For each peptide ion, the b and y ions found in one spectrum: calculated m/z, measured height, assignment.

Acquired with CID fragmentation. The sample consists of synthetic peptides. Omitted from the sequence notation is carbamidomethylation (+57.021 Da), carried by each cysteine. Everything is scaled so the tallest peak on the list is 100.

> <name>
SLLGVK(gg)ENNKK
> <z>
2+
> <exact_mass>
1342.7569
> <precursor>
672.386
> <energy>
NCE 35
mass|RelativeIntensity|assignment
201.12|4|b2
275.21|3|y2
314.21|3|b3
356.72|2|b6(2+)
371.23|7|b4
389.25|3|y3
437.74|8|y6(2+)
470.30|6|b5
478.26|1|b8(2+)
487.27|8|y7(2+)
503.29|12|y4
515.79|63|y8(2+)
572.33|100|y9(2+)
599.33|2|b10(2+)
628.87|5|y10(2+)
632.34|21|y5
712.44|6|b6
841.48|5|b7
874.47|55|y6
955.52|3|b8
973.54|10|y7
1030.56|40|y8
1069.56|4|b9
1143.65|8|y9
1197.66|7|b10

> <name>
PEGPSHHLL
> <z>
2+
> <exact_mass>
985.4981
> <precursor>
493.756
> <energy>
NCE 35
mass|RelativeIntensity|assignment
227.10|15|b2
245.19|6|y2
284.12|5|b3
371.67|26|b7(2+)
381.18|9|b4
382.24|10|y3
428.21|100|b8(2+)
445.23|5|y8(2+)
519.30|2|y4
605.27|10|b6
606.34|4|y5
703.39|6|y6
742.33|17|b7
760.41|37|y7
855.41|2|b8
889.45|3|y8

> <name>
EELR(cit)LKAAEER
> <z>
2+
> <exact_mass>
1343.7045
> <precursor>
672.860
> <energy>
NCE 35
mass|RelativeIntensity|assignment
259.09|3|b2
304.16|22|y2
372.18|4|b3
408.73|2|y7(2+)
433.20|3|y3
487.27|3|y8(2+)
504.24|8|y4
529.26|1|b4
543.82|21|y9(2+)
575.28|22|y5
608.34|5|y10(2+)
642.35|100|b5
703.37|21|y6
816.46|44|y7
841.48|1|b7
912.51|1|b8
973.54|3|y8
1041.56|9|b9
1170.60|2|b10

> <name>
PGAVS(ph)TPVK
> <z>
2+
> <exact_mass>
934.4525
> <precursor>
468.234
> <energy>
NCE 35
mass|RelativeIntensity|assignment
147.11|1|y1
226.12|2|b3
325.19|2|b4
343.23|2|y3
419.71|100|y8(2+)
444.28|5|y4
611.28|2|y5
789.35|1|b8
838.41|1|y8

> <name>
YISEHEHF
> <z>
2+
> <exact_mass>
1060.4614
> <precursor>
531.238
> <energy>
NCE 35
mass|RelativeIntensity|assignment
166.09|2|y1
277.15|16|b2
285.13|2|y4(2+)
303.15|4|y2
364.19|2|b3
393.16|19|y6(2+)
432.19|4|y3
448.70|33|b7(2+)
449.71|10|y7(2+)
493.23|1|b4
569.25|9|y4
630.29|4|b5
698.29|6|y5
759.33|3|b6
785.32|100|y6
896.39|5|b7
898.41|3|y7

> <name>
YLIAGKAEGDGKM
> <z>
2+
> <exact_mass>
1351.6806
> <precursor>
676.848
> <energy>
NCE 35
mass|RelativeIntensity|assignment
277.15|54|b2
278.15|9|y2
318.64|1|y6(2+)
335.17|24|y3
390.24|21|b3
418.20|1|y8(2+)
446.71|2|y9(2+)
450.20|3|y4
452.25|2|b9(2+)
461.28|13|b4
482.23|11|y10(2+)
507.22|28|y5
509.76|3|b10(2+)
518.30|6|b5
538.77|100|y11(2+)
595.32|26|y12(2+)
602.32|30|b12(2+)
636.27|27|y6
646.39|16|b6
707.30|31|y7
717.43|15|b7
835.40|13|y8
846.47|30|b8
892.42|88|y9
903.49|5|b9
963.46|96|y10
1018.52|61|b10
1075.54|11|b11
1076.54|51|y11
1203.64|5|b12

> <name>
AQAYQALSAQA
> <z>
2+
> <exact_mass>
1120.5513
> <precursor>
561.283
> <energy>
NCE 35
mass|RelativeIntensity|assignment
200.10|8|b2
218.11|12|y2
271.14|4|b3
289.15|7|y3
376.18|68|y4
434.20|12|b4
489.27|18|y5
633.30|20|b6
688.36|11|y7
746.38|100|b7
833.42|15|b8
851.43|4|y8
904.45|7|b9
922.46|1|y9

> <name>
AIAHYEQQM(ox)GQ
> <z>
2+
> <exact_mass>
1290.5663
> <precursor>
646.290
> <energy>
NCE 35
mass|RelativeIntensity|assignment
204.10|21|y2
256.17|2|b3
343.17|2|b6(2+)
351.13|39|y3
393.22|11|b4
471.23|6|b8(2+)
479.19|57|y4
518.71|7|y8(2+)
544.75|85|b9(2+)
554.23|7|y9(2+)
556.29|18|b5
573.26|42|b10(2+)
607.25|49|y5
685.33|62|b6
736.29|5|y6
813.39|97|b7
899.36|11|y7
941.45|100|b8
1036.42|5|y8
1088.48|96|b9
1107.45|8|y9
1145.50|56|b10

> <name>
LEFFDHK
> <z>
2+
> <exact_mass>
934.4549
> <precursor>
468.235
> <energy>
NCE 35
mass|RelativeIntensity|assignment
147.11|1|y1
243.13|40|b2
284.17|12|y2
347.17|8|y5(2+)
390.20|6|b3
399.20|5|y3
411.69|5|y6(2+)
546.27|13|y4
652.30|9|b5
693.34|100|y5
789.36|3|b6
822.38|8|y6

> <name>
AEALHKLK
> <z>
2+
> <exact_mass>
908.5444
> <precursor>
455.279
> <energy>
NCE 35
mass|RelativeIntensity|assignment
147.11|9|y1
201.09|52|b2
260.20|15|y2
261.64|2|b5(2+)
263.18|8|y4(2+)
272.12|44|b3
319.72|3|y5(2+)
355.24|100|y6(2+)
382.23|4|b7(2+)
385.21|9|b4
388.29|22|y3
419.76|22|y7(2+)
522.27|22|b5
525.35|64|y4
638.43|30|y5
650.36|22|b6
709.47|69|y6
763.45|47|b7
838.51|2|y7

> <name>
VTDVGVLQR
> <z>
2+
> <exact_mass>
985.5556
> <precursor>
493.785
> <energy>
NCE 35
mass|RelativeIntensity|assignment
175.12|10|y1
201.12|20|b2
303.18|16|y2
316.15|23|b3
336.21|1|y6(2+)
393.73|5|y7(2+)
415.22|36|b4
416.26|48|y3
444.25|8|y8(2+)
472.24|29|b5
515.33|17|y4
571.31|22|b6
572.35|100|y5
671.42|18|y6
684.39|11|b7
786.45|61|y7
812.45|7|b8
887.49|6|y8

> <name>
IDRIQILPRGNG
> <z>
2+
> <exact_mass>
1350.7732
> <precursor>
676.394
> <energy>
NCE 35
mass|RelativeIntensity|assignment
229.12|2|b2
385.22|9|b3
403.20|1|y4
484.29|3|y9(2+)
498.30|2|b4
500.26|18|y5
553.35|31|b9(2+)
562.34|100|y10(2+)
581.86|7|b10(2+)
613.34|16|y6
619.85|17|y11(2+)
626.36|5|b5
638.88|23|b11(2+)
726.43|11|y7
739.45|9|b6
852.53|32|b7
854.48|14|y8
949.58|2|b8
967.57|19|y9

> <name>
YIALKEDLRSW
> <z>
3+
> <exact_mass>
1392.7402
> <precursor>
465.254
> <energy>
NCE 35
mass|RelativeIntensity|assignment
205.10|1|y1
277.15|10|b2
448.23|3|y3
523.79|6|y8(2+)
551.82|2|b9(2+)
559.30|100|y9(2+)
561.31|3|y4
595.33|6|b10(2+)
615.85|10|y10(2+)

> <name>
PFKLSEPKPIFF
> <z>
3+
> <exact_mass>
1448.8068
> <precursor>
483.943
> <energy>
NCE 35
mass|RelativeIntensity|assignment
166.09|26|y1
245.13|4|b2
313.15|22|y2
351.69|11|b6(2+)
373.22|5|b3
374.72|19|y6(2+)
400.22|2|b7(2+)
464.27|4|b8(2+)
486.31|2|b4
523.29|3|y4
569.34|54|b10(2+)
573.34|5|b5
603.35|3|y10(2+)
642.87|100|b11(2+)
651.39|3|y5
676.88|7|y11(2+)
702.38|16|b6
748.44|18|y6
799.43|3|b7